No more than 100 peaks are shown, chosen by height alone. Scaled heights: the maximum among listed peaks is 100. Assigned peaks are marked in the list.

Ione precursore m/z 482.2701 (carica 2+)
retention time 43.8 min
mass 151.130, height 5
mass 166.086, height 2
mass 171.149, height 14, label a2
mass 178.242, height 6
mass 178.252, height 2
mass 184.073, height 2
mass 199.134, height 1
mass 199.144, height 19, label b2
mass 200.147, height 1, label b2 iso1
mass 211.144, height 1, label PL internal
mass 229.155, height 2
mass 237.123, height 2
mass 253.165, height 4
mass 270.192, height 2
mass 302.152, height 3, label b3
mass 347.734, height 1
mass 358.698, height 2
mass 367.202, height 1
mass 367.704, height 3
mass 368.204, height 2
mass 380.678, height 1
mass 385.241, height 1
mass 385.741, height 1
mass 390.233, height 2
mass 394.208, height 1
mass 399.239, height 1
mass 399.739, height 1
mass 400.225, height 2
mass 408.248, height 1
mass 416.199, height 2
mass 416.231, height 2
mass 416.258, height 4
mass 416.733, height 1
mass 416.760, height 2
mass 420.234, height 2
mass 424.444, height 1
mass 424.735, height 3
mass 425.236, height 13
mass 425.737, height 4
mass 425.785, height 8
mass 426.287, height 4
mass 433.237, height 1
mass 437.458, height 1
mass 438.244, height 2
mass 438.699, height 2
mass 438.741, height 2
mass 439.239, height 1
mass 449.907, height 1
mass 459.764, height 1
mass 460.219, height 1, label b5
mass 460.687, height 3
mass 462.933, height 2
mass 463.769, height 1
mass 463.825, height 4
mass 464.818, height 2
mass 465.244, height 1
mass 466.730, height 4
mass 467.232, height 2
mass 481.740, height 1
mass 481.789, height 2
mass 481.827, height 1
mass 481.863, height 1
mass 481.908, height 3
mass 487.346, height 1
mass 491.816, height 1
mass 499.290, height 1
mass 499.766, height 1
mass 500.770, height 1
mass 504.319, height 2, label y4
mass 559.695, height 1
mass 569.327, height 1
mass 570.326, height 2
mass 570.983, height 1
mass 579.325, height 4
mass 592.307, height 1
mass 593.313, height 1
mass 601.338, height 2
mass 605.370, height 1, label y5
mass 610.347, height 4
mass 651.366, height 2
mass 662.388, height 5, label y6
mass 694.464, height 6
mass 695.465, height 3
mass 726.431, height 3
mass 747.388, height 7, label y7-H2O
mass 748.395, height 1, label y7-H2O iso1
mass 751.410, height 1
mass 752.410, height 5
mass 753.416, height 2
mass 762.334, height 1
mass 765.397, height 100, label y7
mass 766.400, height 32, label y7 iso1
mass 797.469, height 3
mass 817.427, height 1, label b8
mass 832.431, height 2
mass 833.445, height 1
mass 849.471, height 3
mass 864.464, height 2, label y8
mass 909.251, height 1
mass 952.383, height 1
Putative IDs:
- VVCGTPLFK, probability 99%
Precursor mass error: -0.3 ppm; Explained intensity: 50%; Bond coverage: 6 of 8; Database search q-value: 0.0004; Species: Homo sapiens; Order not shown by the fragments: P6-F8

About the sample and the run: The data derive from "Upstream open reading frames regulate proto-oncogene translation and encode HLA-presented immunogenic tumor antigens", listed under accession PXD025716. Sample from Homo sapiens. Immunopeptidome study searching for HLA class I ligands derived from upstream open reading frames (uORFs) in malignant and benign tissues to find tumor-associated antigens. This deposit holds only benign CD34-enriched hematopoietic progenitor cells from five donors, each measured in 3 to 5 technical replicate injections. The sample: material: CD34-enriched hematopoietic progenitor cells from mobilized blood; clinical group: benign (no hematological malignancy); extract: HLA class I peptides (W6/32 immunoaffinity); method: nano-LC-MS/MS, Orbitrap Fusion Lumos, CID, positive. The workflow contained no protease digestion step. The technique used to fragment the peptides was CID.